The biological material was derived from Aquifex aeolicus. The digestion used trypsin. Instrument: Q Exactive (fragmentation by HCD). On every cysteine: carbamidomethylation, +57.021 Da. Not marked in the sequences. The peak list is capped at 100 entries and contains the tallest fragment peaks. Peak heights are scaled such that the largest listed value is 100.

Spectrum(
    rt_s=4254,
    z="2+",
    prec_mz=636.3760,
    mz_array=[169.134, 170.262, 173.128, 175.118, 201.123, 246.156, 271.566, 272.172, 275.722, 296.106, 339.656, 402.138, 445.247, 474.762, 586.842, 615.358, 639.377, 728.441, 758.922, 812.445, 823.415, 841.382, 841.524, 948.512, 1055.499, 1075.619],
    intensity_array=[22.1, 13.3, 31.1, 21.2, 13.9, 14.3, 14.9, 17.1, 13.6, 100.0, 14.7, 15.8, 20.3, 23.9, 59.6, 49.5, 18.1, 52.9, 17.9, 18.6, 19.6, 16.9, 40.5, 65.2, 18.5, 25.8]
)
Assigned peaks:
a2	169.134
IS-28 internal	173.128
y1	175.118
IS internal	201.123
y2	272.172
PSFL internal	445.247
y10^2	586.842
y5	615.358
y6	728.441
y7	841.524
y9	1075.619
Leading candidate: VPSFLISQKPR
Assignment confidence: 0.99
PTMs: none | Elemental formula: C59H98N16O15 | Theoretical neutral mass: 1270.7398 Da | Mass error: -1.8 ppm | Intensity explained: 48% | Organism: Aquifex aeolicus | Residues whose order the peaks leave open: S3-F4, S7-K9